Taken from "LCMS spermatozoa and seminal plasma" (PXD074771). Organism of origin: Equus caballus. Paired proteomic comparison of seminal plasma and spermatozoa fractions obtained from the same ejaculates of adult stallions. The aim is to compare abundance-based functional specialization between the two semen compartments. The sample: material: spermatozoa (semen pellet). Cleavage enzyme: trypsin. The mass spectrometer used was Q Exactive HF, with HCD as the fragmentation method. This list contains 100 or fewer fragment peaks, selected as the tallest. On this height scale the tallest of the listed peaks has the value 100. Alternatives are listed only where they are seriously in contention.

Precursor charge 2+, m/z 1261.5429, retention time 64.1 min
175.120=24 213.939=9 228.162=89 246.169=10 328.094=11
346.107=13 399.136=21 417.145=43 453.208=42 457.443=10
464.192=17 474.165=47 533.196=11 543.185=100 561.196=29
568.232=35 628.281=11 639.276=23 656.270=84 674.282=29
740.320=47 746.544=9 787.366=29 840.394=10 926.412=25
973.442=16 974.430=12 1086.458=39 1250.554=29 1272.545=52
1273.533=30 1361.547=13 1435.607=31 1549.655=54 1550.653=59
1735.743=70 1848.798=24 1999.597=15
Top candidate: C(+39.99)TTAGSLLWNYWC(+57.02)SVTADYDR
Confidence in the match: moderate
Other candidates: nothing close
Precursor neutral mass: 2521.071 Da
Assignments:
| m/z | ion |
|---|---|
| 543.185 | b6-18 |
| 656.270 | b7-18 |
| 1735.743 | y13 |
| 1550.653 | y12+i |
| 1549.655 | y12 |
| 1272.545 | y10 |
| 740.320 | y6 |
| 474.165 | b5 |
| 417.145 | b4 |
| 453.208 | y3 |
| 1086.458 | y9 |
| 568.232 | y4 |
| 1435.607 | y11 |
| 674.282 | b7 |
| 787.366 | b8 |
| 561.196 | b6 |
| 1250.554 | b11 |
| 926.412 | y8 |
| 175.120 | y1 |
| 1848.798 | y14 |
| 639.276 | y5 |
| 399.136 | b4-18 |
| 464.192 | internal WNY |
| 973.442 | b9 |
| 346.107 | b3 |
| 328.094 | b3-18 |